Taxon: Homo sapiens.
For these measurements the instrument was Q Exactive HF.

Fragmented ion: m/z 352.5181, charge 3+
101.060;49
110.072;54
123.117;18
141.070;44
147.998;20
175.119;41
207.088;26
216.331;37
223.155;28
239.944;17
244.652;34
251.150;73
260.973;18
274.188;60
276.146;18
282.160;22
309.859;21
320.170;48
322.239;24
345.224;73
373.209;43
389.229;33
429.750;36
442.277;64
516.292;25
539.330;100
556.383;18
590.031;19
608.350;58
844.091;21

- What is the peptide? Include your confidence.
  VLHS(ph)PPAVR (confidence 99%)

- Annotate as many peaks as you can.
  175.119  y1+
274.188  y2+
345.224  y3+
442.277  y4+
539.330  y5+
608.350  y6-H3PO4+
373.209  y7-H3PO4++
429.750  y8-H3PO4++
516.292  b5-H3PO4+
223.155  internal LH-CO
251.150  internal LH
110.072  immonium H

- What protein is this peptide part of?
  Microtubule cross-linking factor 1 (MTCL1, Q9Y4B5), residues 1511 to 1519.

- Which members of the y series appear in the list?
  y1, y2, y3, y4 and y5.